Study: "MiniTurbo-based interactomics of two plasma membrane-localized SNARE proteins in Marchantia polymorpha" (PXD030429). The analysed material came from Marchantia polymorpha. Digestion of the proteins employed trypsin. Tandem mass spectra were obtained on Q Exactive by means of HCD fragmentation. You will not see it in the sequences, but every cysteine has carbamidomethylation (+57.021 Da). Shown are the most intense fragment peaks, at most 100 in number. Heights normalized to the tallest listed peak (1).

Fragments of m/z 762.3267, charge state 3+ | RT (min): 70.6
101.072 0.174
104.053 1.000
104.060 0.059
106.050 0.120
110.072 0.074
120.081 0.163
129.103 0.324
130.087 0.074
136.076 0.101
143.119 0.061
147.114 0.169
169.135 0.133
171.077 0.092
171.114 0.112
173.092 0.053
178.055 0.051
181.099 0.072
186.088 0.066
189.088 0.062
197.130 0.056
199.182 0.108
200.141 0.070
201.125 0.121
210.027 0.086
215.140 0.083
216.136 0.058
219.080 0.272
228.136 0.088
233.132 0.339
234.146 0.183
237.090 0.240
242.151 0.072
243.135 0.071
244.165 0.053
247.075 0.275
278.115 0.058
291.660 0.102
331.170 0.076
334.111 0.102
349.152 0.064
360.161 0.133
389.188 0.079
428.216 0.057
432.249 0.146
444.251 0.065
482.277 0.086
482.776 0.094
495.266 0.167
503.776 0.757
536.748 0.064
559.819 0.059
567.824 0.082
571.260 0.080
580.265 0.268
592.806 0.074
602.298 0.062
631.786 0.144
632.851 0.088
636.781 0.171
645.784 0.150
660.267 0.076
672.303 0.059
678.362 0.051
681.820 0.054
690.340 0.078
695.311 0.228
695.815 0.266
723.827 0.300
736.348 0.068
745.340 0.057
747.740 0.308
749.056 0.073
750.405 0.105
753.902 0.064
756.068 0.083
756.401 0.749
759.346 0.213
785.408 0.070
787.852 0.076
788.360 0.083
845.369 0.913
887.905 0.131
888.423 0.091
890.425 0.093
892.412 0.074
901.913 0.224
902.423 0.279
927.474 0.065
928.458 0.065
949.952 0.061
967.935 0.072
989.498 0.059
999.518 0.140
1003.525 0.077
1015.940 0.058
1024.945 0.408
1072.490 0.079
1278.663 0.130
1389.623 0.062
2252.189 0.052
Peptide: YNAVRHESDSMVGAGDIMDMS (almost certain)
Modifications: none
Molecular formula: C92H145N27O35S3
Error: +1.1 ppm
Matched intensity: 41%
Bonds covered: 13 of 20
Observed mass: 2283.958 Da
Ions assigned: 106.050 = y1 +S | 237.090 = y2 +M | 278.115 = b2 +YN | 349.152 = b3 +A | 1072.490 = b9 | 536.748 = b9^2+ | 580.265 = b10^2+ +S | 645.784 = b11^2+ +M | 1389.623 = b12 +V | 695.311 = b12^2+ | 723.827 = b13^2+ +G | 759.346 = b14^2+ +A | 787.852 = b15^2+ +G | 845.369 = b16^2+ +D | 901.913 = b17^2+ +I | 1024.945 = b19^2+ +MD | 219.080 = y2-18 | 334.111 = y3-18 | 571.260 = b10-18^2+ | 636.781 = b11-18^2+ | 1015.940 = b19-18^2+ | 186.088 = internal GAG | 228.136 = internal VGA | 360.161 = internal DIM | 104.053 = imm. M | 110.072 = imm. H | 136.076 = imm. Y | 695.815 = b12^2+ isotope | 788.360 = b15^2+ isotope